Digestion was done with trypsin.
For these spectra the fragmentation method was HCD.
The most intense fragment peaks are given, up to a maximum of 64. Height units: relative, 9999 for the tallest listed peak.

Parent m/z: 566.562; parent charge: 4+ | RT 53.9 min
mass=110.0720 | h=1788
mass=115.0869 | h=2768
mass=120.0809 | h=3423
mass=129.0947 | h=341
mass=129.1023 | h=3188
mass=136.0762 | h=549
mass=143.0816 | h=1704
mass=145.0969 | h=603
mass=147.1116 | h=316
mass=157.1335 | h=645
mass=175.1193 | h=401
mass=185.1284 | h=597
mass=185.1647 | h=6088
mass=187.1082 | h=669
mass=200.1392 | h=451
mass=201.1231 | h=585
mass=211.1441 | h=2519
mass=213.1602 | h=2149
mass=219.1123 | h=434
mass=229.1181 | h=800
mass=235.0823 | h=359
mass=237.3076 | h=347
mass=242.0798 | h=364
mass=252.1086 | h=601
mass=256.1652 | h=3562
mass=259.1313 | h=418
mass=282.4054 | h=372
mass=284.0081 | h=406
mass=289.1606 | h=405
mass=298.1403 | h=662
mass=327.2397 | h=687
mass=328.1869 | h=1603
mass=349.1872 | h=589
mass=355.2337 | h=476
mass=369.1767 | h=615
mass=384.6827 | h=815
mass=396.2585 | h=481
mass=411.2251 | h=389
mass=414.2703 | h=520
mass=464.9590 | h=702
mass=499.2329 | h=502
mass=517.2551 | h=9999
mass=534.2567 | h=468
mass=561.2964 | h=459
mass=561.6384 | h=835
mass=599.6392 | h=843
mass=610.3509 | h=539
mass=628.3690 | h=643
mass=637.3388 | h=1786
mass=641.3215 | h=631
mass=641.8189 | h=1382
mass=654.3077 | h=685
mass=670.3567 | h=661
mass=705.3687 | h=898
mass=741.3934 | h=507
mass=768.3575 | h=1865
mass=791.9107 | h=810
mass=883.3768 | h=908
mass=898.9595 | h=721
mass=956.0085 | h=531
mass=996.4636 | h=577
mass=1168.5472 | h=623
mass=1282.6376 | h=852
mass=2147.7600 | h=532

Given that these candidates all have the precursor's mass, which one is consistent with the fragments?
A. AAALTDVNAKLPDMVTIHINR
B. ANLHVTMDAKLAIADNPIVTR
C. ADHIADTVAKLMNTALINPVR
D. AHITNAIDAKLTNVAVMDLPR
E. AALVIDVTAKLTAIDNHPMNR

Candidate E.

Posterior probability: 0.99
Fragment matches: y4 at 517.26 | b3 at 256.17 | a2 at 115.09 | y6 at 768.36 | imm(H) at 110.07 | b2 at 143.08 | int(VID) at 328.19 | y7 at 883.38 | y12(2+) at 705.37 | y6(2+) at 384.68 | a4 at 327.24 | y5 at 654.31 | y11(2+) at 641.32 | y10 at 1168.55 | y8 at 996.46 | int(TAKL) at 414.27 | b4 at 355.23 | y9(2+) at 534.26 | y4(2+) at 259.13 | y2 at 289.16 | y1 at 175.12